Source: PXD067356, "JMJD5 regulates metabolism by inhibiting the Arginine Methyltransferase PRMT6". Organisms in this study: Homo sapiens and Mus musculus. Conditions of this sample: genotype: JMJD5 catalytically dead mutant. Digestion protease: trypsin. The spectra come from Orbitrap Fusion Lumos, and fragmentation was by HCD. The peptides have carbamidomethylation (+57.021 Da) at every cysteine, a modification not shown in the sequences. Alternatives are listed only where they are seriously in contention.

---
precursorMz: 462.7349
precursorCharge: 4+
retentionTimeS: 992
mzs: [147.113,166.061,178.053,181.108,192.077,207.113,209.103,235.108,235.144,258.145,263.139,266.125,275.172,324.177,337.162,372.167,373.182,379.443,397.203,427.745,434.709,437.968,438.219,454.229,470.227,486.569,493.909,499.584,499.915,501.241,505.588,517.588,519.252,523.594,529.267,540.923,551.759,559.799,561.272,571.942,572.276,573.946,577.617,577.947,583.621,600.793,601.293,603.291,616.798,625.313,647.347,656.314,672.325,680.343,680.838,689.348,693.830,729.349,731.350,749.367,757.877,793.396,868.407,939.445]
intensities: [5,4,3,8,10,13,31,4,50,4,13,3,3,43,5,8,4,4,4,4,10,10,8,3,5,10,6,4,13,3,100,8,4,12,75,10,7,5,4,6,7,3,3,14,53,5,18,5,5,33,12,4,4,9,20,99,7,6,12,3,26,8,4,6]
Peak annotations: y1 +K at 147.11 | y2 +Q at 275.17 | y5 +SRE at 647.35 | y5++ at 324.18 | y9++ at 559.80 | y11++ +QM at 689.35 | y12++ +H at 757.88 | y12+++ at 505.59 | y12++++ at 379.44 | y13++ +A at 793.40 | y13+++ at 529.27 | y13++++ at 397.20 | y14+++ +Y at 583.62 | y14++++ at 437.97 | b2 +VY at 263.14 | b10++ at 601.29 | y2-NH3 at 258.15 | y11-H2O++ at 680.34 | y11-NH3++ at 680.84 | y12-NH3++ at 749.37 | a2 at 235.14 | int(AH-CO) at 181.11 | int(YA-CO) at 207.11 | int(AH) at 209.10 | int(YA) at 235.11 | int(HQ) at 266.13 | int(AHQ) at 337.16 | int(YAH) at 372.17 | int(RTD) at 373.18 | int(SREQ) at 501.24 | y14++++ isotope at 438.22
Putative IDs:
* VYAHQMVRTDSREQK | 0.99
Mods: none | Formula: C77H126N26O25S | Calculated monoisotopic mass: 1846.9108 Da | Error: -0.2 ppm | Cleavages seen: 8 of 14 | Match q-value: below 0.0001 | From protein: DNA mismatch repair protein Mlh1 (MLH1, P40692) | Taxon: Homo sapiens